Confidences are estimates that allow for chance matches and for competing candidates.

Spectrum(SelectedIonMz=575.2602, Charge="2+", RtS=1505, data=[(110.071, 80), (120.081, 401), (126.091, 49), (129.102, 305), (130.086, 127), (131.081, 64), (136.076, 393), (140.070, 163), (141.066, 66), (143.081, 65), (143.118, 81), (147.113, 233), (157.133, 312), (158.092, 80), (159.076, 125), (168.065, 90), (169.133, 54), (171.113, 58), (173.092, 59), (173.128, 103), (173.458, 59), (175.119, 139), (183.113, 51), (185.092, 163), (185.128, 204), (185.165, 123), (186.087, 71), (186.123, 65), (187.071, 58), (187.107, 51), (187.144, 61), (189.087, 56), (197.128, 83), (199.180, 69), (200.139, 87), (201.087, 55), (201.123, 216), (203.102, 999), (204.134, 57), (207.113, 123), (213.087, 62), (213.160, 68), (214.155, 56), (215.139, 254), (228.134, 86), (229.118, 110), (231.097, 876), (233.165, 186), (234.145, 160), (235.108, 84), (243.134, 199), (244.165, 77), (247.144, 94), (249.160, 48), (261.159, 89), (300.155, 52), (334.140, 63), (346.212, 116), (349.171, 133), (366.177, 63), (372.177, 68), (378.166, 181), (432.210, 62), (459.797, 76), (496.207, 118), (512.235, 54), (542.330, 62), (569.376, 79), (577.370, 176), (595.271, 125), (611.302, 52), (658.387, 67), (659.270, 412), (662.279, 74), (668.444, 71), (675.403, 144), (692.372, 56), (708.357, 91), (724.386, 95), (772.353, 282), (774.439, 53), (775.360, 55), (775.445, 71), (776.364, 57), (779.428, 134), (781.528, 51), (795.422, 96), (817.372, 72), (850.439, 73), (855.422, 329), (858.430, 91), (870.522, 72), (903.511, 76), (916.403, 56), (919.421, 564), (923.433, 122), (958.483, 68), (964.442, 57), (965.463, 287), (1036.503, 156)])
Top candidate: TEFLYM[+15.9949]DSK
How sure: confident
Calculated monoisotopic mass: 1148.5060 Da; Backbone bonds with an ion: 7 of 8; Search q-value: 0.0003; Observed mass: 1148.506 Da; Order not shown by the fragments: T1-E2
Labelled peaks: y1+ +K (147.113); y2+ +S (234.145); y3+ +D (349.171); y4+ +M[+15.9949] (496.207); y5+ +Y (659.270); y6+ +L (772.353); y7+ +F (919.421); b2+ +TE (231.097); b3+ +F (378.166); y1-H2O+ (129.102); y1-NH3+ (130.086); y4-CH4SO+ (432.210); y5-CH4SO+ (595.271); y6-CH4SO+ (708.357); y7-CH4SO+ (855.422); b2-H2O+ (213.087); a2+ (203.102); imm(F) (120.081); imm(Y) (136.076)

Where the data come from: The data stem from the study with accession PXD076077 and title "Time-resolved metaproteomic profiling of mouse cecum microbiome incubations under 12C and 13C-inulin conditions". The proteins were cleaved with trypsin. Mass spectrometer Orbitrap Fusion, fragmentation HCD.